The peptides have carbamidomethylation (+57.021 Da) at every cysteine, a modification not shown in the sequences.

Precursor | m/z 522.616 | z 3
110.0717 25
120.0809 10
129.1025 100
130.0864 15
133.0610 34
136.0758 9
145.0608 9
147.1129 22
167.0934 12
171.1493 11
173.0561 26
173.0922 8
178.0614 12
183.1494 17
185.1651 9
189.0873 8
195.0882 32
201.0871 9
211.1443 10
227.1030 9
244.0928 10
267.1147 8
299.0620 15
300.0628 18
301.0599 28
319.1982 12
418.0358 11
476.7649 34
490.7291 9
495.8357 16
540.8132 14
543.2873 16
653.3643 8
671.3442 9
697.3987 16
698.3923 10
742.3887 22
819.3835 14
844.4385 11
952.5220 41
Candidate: [Carbamyl]-EAEIKPLAQSHATK (prob. 99%)
Modified residues: carbamylation on the N-terminus
Share of listed intensity explained: 54%
Protein: Myoglobin (MB, P02144)
Residues: 84-97
Species: Homo sapiens
Measured neutral mass: 1564.826 Da
Stretches of unproven order: E3-I4, P6-L7, S10-H11, A12-T13
Peak labels:
110.0717 25 H immonium
120.0809 10 none
129.1025 100 y_1-H2O
130.0864 15 y_1-NH3
133.0610 34 none
136.0758 9 none
145.0608 9 a_1
147.1129 22 y_1
167.0934 12 none
171.1493 11 none
173.0561 26 b_1
173.0922 8 none
178.0614 12 none
183.1494 17 none
185.1651 9 none
189.0873 8 none
195.0882 32 none
201.0871 9 none
211.1443 10 none
227.1030 9 none
244.0928 10 b_2
267.1147 8 none
299.0620 15 none
300.0628 18 none
301.0599 28 none
319.1982 12 y_3
418.0358 11 none
476.7649 34 y_9++
490.7291 9 none
495.8357 16 none
540.8132 14 y_10++
543.2873 16 y_5
653.3643 8 y_12-NH3++
671.3442 9 y_6
697.3987 16 y_13++
698.3923 10 none
742.3887 22 y_7
819.3835 14 none
844.4385 11 none
952.5220 41 y_9

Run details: organism=Homo sapiens. Fragmentation = HCD.